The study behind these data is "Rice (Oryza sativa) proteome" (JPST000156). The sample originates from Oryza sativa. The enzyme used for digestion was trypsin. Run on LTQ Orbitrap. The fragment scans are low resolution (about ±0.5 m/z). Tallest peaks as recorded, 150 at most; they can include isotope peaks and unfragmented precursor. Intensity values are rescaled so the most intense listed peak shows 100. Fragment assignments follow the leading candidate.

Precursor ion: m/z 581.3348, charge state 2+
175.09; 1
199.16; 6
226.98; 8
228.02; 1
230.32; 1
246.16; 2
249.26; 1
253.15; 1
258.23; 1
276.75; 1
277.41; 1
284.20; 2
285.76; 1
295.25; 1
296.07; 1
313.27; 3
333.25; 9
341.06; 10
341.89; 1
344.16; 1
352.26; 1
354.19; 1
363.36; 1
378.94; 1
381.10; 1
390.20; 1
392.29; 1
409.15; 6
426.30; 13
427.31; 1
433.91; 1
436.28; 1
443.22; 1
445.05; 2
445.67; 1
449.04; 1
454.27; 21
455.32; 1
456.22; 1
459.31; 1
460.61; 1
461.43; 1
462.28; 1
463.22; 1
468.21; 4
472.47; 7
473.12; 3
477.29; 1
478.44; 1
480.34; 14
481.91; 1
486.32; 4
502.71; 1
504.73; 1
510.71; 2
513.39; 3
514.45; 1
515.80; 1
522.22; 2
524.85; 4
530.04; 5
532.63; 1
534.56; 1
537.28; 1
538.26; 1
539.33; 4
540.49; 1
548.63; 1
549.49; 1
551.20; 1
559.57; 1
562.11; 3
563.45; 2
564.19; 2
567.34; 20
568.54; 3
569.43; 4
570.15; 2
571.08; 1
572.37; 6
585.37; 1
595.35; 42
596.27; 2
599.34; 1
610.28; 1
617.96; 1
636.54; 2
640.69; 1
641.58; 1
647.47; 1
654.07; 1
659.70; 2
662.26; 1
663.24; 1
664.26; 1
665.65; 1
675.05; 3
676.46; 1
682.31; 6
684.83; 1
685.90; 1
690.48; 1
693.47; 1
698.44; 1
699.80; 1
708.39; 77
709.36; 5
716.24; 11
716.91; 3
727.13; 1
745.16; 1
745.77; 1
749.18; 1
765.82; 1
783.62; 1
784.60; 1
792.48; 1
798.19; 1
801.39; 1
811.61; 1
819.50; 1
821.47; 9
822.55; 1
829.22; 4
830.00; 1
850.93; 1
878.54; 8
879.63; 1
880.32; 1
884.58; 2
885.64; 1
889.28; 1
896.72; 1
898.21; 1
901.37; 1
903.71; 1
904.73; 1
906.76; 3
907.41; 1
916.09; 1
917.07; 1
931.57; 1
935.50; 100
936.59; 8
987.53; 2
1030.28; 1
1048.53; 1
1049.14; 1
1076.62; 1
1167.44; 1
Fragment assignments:
935.50 y9+
708.39 y6+
595.35 y5+
454.27 b5+
567.34 b6+
480.34 y4+
426.30 a5+
341.06 b4+
333.25 y3+
821.47 y7+
878.54 y8+
936.59 y9+ M+1
572.37 parent-H2O++
199.16 a2+
682.31 b7+
709.36 y6+ M+1
539.33 a6+
524.85 y10++
468.21 y9++
313.27 a4+
596.27 y5+ M+1
455.32 b5+ M+1
822.55 y7+ M+1
879.63 y8+ M+1
Interpretation: LLGGLLDFSAR (99%)
Mods: none
Theoretical neutral mass: 1160.6554 Da
Matched intensity: 70%
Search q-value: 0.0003